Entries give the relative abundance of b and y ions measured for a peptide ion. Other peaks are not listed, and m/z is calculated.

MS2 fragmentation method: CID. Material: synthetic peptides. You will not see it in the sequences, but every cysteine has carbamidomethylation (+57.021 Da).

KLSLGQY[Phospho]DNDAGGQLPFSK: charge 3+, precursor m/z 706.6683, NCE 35
234.145, 4 <y2+>;
242.186, 1 <b2+>;
296.179, 1 <y5++>;
314.195, 1 <b6++>;
329.218, 3 <b3+>;
360.208, 3 <y6++>;
381.213, 6 <y3+>;
388.719, 1 <y7++>;
417.229, 3 <y8++>;
435.710, 1 <b7++>;
442.302, 6 <b4+>;
452.748, 10 <y9++>;
478.266, 89 <y4+>;
493.223, 2 <b8++>;
499.324, 3 <b5+>;
510.261, 4 <y10++>;
550.245, 9 <b9++>;
567.283, 3 <y11++>;
591.350, 32 <y5+>;
607.758, 70 <b10++>;
624.796, 5 <y12++>;
627.382, 10 <b6+>;
643.277, 76 <b11++>;
671.787, 16 <b12++>;
700.298, 5 <b13++>;
719.409, 9 <y6+>;
746.311, 5 <y13++>;
764.327, 40 <b14++>;
776.430, 25 <y7+>;
810.341, 1 <y14++>;
820.869, 100 <b15++>;
833.452, 85 <y8+>;
838.851, 5 <y15++>;
869.396, 5 <b16++>;
870.412, 3 <b7+>;
895.393, 15 <y16++>;
904.489, 20 <y9+>;
938.909, 7 <y17++>;
942.930, 14 <b17++>;
985.439, 8 <b8+>;
986.446, 9 <b18++>;
995.451, 4 <y18++>;
1019.516, 3 <y10+>;
1099.482, 3 <b9+>;
1133.559, 1 <y11+>;
1214.509, 8 <b10+>;
1285.546, 3 <b11+>

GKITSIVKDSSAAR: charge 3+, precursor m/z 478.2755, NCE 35
186.124, 7 <b2+>;
299.208, 3 <b3+>;
317.193, 1 <y3+>;
350.224, 2 <b7++>;
367.693, 5 <y7++>;
400.255, 3 <b4+>;
404.225, 4 <y4+>;
417.227, 4 <y8++>;
471.785, 5 <b9++>;
491.257, 6 <y5+>;
515.301, 2 <b10++>;
517.285, 6 <y10++>;
558.817, 3 <b11++>;
567.809, 25 <y11++>;
594.335, 2 <b12++>;
600.372, 3 <b6+>;
606.284, 13 <y6+>;
624.351, 100 <y12++>;
629.854, 1 <b13++>;
699.440, 5 <b7+>;
734.379, 5 <y7+>;
833.448, 2 <y8+>

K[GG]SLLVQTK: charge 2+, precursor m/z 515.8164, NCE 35
147.113, 2 <y1+>;
248.160, 19 <y2+>;
294.689, 2 <y5++>;
330.177, 26 <b2+>;
376.219, 44 <y3+>;
394.747, 1 <y7++>;
443.261, 36 <b3+>;
475.287, 65 <y4+>;
556.345, 31 <b4+>;
588.372, 57 <y5+>;
655.414, 49 <b5+>;
701.456, 100 <y6+>;
783.472, 26 <b6+>;
788.488, 34 <y7+>;
884.520, 16 <b7+>

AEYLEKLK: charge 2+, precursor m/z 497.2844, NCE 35
147.113, 3 <y1+>;
201.087, 29 <b2+>;
260.197, 7 <y2+>;
364.150, 21 <b3+>;
388.292, 25 <y3+>;
397.245, 99 <y6++>;
461.766, 16 <y7++>;
477.234, 5 <b4+>;
517.334, 39 <y4+>;
606.277, 9 <b5+>;
630.419, 47 <y5+>;
734.372, 3 <b6+>;
793.482, 100 <y6+>;
847.456, 15 <b7+>;
922.524, 2 <y7+>

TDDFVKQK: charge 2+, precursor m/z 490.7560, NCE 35
147.113, 3 <y1+>;
217.082, 20 <b2+>;
275.171, 11 <y2+>;
325.205, 9 <y5++>;
332.109, 30 <b3+>;
382.719, 100 <y6++>;
403.266, 27 <y3+>;
417.703, 2 <b7++>;
440.232, 24 <y7++>;
479.177, 12 <b4+>;
502.335, 21 <y4+>;
578.246, 12 <b5+>;
649.403, 29 <y5+>;
706.341, 2 <b6+>;
764.430, 45 <y6+>;
834.399, 13 <b7+>;
879.457, 3 <y7+>

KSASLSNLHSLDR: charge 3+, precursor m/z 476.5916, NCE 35
175.119, 5 <y1+>;
314.164, 8 <y5++>;
370.706, 3 <y6++>;
401.227, 2 <b8++>;
403.230, 5 <y3+>;
427.728, 2 <y7++>;
471.244, 48 <y8++>;
490.262, 23 <y4+>;
513.272, 2 <b10++>;
527.786, 5 <y9++>;
571.302, 12 <y10++>;
606.820, 22 <y11++>;
627.321, 26 <y5+>;
650.336, 100 <y12++>;
688.362, 4 <b7+>;
740.405, 2 <y6+>;
801.446, 5 <b8+>;
854.448, 2 <y7+>;
941.480, 3 <y8+>

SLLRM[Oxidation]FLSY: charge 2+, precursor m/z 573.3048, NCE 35
182.081, 17 <y1+>;
201.123, 5 <b2+>;
269.113, 61 <y2+>;
314.207, 1 <b3+>;
382.197, 4 <y3+>;
382.710, 3 <b6++>;
416.705, 2 <y6++>;
439.252, 10 <b7++>;
470.309, 4 <b4+>;
473.247, 20 <y7++>;
482.768, 56 <b8++>;
529.266, 3 <y4+>;
617.344, 3 <b5+>;
676.301, 2 <y5+>;
764.412, 15 <b6+>;
832.402, 6 <y6+>;
877.496, 100 <b7+>;
945.486, 9 <y7+>;
964.528, 32 <b8+>

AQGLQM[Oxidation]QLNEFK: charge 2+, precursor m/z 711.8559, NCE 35
200.103, 1 <b2+>;
257.124, 15 <b3+>;
294.181, 33 <y2+>;
370.208, 15 <b4+>;
423.224, 17 <y3+>;
463.226, 3 <y7++>;
498.267, 10 <b5+>;
527.255, 16 <y8++>;
537.267, 66 <y4+>;
583.797, 5 <y9++>;
612.308, 63 <y10++>;
645.302, 12 <b6+>;
650.351, 27 <y5+>;
676.337, 19 <y11++>;
773.361, 11 <b7+>;
778.409, 33 <y6+>;
886.445, 29 <b8+>;
925.445, 66 <y7+>;
1000.488, 16 <b9+>;
1053.503, 80 <y8+>;
1129.531, 35 <b10+>;
1166.587, 10 <y9+>;
1223.609, 100 <y10+>;
1276.599, 19 <b11+>

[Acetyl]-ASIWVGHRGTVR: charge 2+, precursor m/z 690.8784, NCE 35
201.087, 4 <b2+>;
274.187, 11 <y2+>;
314.171, 69 <b3+>;
363.212, 16 <y6++>;
375.235, 7 <y3+>;
391.723, 15 <y7++>;
397.203, 4 <b7++>;
432.257, 61 <y4+>;
441.257, 11 <y8++>;
475.254, 3 <b8++>;
500.250, 100 <b4+>;
503.764, 5 <b9++>;
534.297, 34 <y9++>;
554.288, 13 <b10++>;
588.358, 17 <y5+>;
590.839, 32 <y10++>;
599.319, 20 <b5+>;
603.823, 33 <b11++>;
634.355, 40 <y11++>;
656.340, 22 <b6+>;
725.417, 19 <y6+>;
782.438, 32 <y7+>;
793.399, 17 <b7+>;
881.506, 20 <y8+>;
949.500, 38 <b8+>;
1006.522, 9 <b9+>;
1067.586, 15 <y9+>;
1107.569, 5 <b10+>;
1180.670, 7 <y10+>;
1206.638, 72 <b11+>

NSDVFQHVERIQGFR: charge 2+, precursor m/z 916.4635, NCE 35
317.109, 2 <b3+>;
379.209, 2 <y3+>;
416.178, 1 <b4+>;
507.267, 3 <y4+>;
563.246, 1 <b5+>;
571.315, 3 <y9++>;
606.791, 2 <b10++>;
620.352, 8 <y5+>;
635.344, 2 <y10++>;
691.305, 1 <b6+>;
708.878, 4 <y11++>;
727.363, 3 <b12++>;
755.873, 1 <b13++>;
758.413, 100 <y12++>;
776.453, 13 <y6+>;
815.926, 10 <y13++>;
828.363, 5 <b7+>;
829.408, 5 <b14++>;
859.442, 9 <y14++>;
927.432, 4 <b8+>;
1056.474, 10 <b9+>;
1141.623, 1 <y9+>;
1212.576, 3 <b10+>;
1325.660, 2 <b11+>;
1453.718, 2 <b12+>;
1630.845, 1 <y13+>;
1657.808, 4 <b14+>